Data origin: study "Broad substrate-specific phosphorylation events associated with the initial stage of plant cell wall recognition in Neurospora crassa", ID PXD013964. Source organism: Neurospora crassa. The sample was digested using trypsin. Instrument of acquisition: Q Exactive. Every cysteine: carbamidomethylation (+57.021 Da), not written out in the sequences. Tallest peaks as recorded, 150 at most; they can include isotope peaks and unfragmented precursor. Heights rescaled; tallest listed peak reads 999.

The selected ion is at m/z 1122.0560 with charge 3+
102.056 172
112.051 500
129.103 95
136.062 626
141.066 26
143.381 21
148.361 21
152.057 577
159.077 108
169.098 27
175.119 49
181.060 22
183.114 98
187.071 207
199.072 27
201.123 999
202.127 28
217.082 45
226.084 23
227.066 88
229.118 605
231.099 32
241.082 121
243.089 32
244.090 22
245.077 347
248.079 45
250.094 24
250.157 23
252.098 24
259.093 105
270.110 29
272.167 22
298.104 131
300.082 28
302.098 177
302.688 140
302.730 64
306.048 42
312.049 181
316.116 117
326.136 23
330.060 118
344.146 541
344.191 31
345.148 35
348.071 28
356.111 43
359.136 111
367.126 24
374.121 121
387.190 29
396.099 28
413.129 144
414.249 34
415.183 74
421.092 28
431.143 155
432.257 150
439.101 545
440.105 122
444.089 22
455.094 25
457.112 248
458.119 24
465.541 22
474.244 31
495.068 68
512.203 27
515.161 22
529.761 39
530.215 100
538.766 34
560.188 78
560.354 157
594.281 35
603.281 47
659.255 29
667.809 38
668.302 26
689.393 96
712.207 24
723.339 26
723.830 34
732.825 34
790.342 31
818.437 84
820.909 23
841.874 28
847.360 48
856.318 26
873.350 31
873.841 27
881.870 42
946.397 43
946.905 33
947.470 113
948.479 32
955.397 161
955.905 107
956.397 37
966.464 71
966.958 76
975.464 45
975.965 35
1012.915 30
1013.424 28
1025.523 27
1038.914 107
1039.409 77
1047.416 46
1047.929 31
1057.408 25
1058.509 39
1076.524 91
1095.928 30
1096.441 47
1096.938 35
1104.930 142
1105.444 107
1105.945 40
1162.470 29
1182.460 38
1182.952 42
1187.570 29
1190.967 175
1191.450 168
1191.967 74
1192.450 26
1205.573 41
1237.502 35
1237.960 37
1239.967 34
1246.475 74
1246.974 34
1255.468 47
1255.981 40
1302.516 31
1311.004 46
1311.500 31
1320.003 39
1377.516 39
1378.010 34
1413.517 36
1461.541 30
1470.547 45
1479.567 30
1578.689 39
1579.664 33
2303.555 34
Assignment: VEDADEEGDDS(ph)DFS(ph)DDEEEEEEEKREK
P(correct): 0.99
Runners-up: none close
Molecular formula: C126H188N32O72P2 | Calculated monoisotopic mass: 3363.1509 Da | Share of listed intensity explained: 39%
Ions assigned: 102.056: imm E | 129.103: y(1)-H2O | 201.123: a(2) | 202.127: a(2)+i | 229.118: b(2) | 272.167: y(4)-NH3²⁺ | 298.104: int EDA-H2O | 302.098: int DAD | 316.116: int EDA | 326.136: b(3)-H2O | 344.146: b(3) | 345.148: b(3)+i | 356.111: int DEE-H2O | 374.121: int DEE | 387.190: a(4) | 414.249: y(3)-H2O | 415.183: b(4) | 431.143: int EDAD | 432.257: y(3) | 474.244: y(7)²⁺ | 512.203: b(5)-H2O | 529.761: y(8)-H2O²⁺ | 530.215: b(5) | 538.766: y(8)²⁺ | 560.354: y(4) | 594.281: y(9)-H2O²⁺ | 603.281: y(9)²⁺ | 659.255: b(6) | 667.809: y(10)²⁺ | 689.393: y(5) | 818.437: y(6) | 847.360: y(13)²⁺ | 881.870: y(14)-H3PO4²⁺ | 947.470: y(7) | 948.479: y(7)+i | 955.397: y(15)-H3PO4²⁺ | 955.905: y(15)-H3PO4²⁺+i | 1012.915: y(16)-H3PO4²⁺ | 1013.424: y(16)-H3PO4²⁺+i | 1058.509: y(8)-H2O | 1076.524: y(8) | 1187.570: y(9)-H2O | 1205.573: y(9) | 1239.967: y(20)-H3PO4²⁺ | 1578.689: y(12)